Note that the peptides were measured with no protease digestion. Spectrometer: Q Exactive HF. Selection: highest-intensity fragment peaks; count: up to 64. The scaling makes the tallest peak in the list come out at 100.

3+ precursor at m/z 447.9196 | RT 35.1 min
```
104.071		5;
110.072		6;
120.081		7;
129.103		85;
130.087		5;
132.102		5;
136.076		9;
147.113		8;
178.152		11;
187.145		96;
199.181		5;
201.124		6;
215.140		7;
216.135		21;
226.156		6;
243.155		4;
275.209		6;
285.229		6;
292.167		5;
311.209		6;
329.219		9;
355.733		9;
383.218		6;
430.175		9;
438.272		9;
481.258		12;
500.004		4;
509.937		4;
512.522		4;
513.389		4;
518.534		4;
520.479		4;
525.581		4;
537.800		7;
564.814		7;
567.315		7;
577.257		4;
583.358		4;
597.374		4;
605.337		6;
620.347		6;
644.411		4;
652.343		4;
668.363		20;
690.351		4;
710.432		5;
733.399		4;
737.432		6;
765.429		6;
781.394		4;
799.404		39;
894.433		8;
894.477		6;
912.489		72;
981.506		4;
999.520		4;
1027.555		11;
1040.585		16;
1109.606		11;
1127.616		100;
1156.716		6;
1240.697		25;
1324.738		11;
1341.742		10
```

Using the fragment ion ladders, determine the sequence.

Neutral precursor mass: 1340.737 Da, from m/z 447.9196 at charge 3+.

Reading from the C-terminal end, the y series starts at water plus a proton (19.018):
y1 147.113: +128.095 = K
y2 275.209: +128.096 = K
y3 438.272: +163.063 = Y
y4 567.315: +129.043 = E
y5 668.363: +101.048 = T
y6 799.404: +131.041 = M
y7 912.489: +113.085 = L/I
y8 1040.585: +128.096 = K
y9 1127.616: +87.031 = S
y10 1240.697: +113.081 = L/I
Mass difference, last y ion to MH+: 101.05 = T

The peptide assignment is TISKLMTEYKK, for which the calculated mass is 1340.737 Da. Caveat: nothing in these steps tells L from I.

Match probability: 99%
Explained peaks: 147.113 -> y1, 275.209 -> y2, 438.272 -> y3, 567.315 -> y4, 668.363 -> y5, 799.404 -> y6, 912.489 -> y7, 1040.585 -> y8, 1127.616 -> y9, 1240.697 -> y10, 215.140 -> b2, 129.103 -> y1-H2O, 130.087 -> y1-NH3, 781.394 -> y6-H2O, 894.477 -> y7-H2O, 1109.606 -> y9-H2O, 187.145 -> a2, 1341.742 -> p, 201.124 -> internal IS, 216.135 -> internal SK, 292.167 -> internal YK, 311.209 -> internal ISK-H2O, 329.219 -> internal ISK, 136.076 -> Y immonium